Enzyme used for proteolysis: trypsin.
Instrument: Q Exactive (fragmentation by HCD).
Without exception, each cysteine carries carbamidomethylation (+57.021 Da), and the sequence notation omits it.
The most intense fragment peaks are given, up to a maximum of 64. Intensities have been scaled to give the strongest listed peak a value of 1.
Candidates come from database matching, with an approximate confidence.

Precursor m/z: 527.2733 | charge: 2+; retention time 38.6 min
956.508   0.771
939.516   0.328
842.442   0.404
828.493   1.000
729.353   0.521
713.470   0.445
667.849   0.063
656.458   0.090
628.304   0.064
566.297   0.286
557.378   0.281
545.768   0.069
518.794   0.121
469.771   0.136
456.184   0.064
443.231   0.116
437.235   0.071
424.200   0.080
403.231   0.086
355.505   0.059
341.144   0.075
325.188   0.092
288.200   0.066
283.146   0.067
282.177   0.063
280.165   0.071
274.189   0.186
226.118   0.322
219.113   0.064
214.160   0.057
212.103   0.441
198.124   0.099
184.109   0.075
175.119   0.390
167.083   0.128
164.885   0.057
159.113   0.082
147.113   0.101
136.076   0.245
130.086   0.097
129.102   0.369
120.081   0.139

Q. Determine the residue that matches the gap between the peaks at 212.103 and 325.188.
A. Gap of 113.085 observed, consistent with residue mass 113.084 for leucine or isoleucine (L/I).

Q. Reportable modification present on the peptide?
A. None.

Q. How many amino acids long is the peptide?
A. It has 8 residues.

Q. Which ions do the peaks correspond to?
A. y1 +R at 175.119 | y2 +V at 274.189 | y3 +E at 403.231 | y4 +Y at 566.297 | y5 +Y at 729.353 | y6 +L at 842.442 | b2 +PN at 212.103 | b3 +L at 325.188 | a2 at 184.109 | imm. Y at 136.076

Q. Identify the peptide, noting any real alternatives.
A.
1. PNLYYEVR	0.99

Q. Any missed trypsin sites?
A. Missed cleavages: none.

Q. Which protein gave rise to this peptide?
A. ATP-dependent DNA helicase Q1 (RECQL, P46063), residues 284 to 291.

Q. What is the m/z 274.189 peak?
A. m/z 274.189 represents y2, namely the last 2 residues (VR), charge 1+.